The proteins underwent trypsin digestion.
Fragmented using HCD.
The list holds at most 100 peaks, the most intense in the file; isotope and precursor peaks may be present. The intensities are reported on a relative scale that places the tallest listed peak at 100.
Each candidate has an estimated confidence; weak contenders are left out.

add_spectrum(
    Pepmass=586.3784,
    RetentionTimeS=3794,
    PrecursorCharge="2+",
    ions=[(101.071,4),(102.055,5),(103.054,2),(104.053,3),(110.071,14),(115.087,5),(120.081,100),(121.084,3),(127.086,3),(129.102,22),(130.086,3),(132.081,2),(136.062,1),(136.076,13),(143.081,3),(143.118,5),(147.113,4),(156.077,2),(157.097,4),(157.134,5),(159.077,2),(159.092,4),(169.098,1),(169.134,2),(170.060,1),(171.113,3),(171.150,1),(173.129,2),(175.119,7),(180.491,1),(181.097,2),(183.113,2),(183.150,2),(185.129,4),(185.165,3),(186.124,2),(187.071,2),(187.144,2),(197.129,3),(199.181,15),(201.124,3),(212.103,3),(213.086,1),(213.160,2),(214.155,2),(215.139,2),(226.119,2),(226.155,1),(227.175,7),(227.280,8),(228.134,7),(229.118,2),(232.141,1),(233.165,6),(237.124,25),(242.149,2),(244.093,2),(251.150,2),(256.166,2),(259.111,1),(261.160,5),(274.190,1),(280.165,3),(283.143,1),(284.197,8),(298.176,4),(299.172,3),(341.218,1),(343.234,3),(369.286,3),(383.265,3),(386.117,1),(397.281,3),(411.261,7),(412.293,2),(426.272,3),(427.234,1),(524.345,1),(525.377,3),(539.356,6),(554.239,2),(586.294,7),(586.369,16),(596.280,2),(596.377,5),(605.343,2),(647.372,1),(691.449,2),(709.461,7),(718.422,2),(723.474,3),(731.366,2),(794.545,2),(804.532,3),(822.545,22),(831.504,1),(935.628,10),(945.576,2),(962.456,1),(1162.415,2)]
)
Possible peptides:
* ILGLKPTVIFA (confident)
Mods: none
Explained intensity: 52%
Neutral mass: 1170.742 Da
Stretches of unproven order: P6-T7, F10-A11
Peak annotations: 237.124 [y2], 647.372 [y6], 945.576 [y9], 227.175 [b2], 284.197 [b3], 397.281 [b4], 525.377 [b5], 723.474 [b7], 822.545 [b8], 935.628 [b9], 804.532 [b8-H2O], 199.181 [a2], 369.286 [a4], 794.545 [a8], 143.118 [internal-LG-CO], 171.113 [internal-LG], 173.129 [internal-TV-CO], 183.113 [internal-TV-H2O], 185.165 [internal-VI-CO], 201.124 [internal-TV], 213.160 [internal-VI], 226.155 [internal-KP], 233.165 [internal-IF-CO], 261.160 [internal-IF], 280.165 [internal-PTV-H2O], 298.176 [internal-PTV], 411.261 [internal-PTVI], 412.293 [internal-LGLK], 426.272 [internal-KPTV], 120.081 [immonium F], 121.084 [immonium F isotope]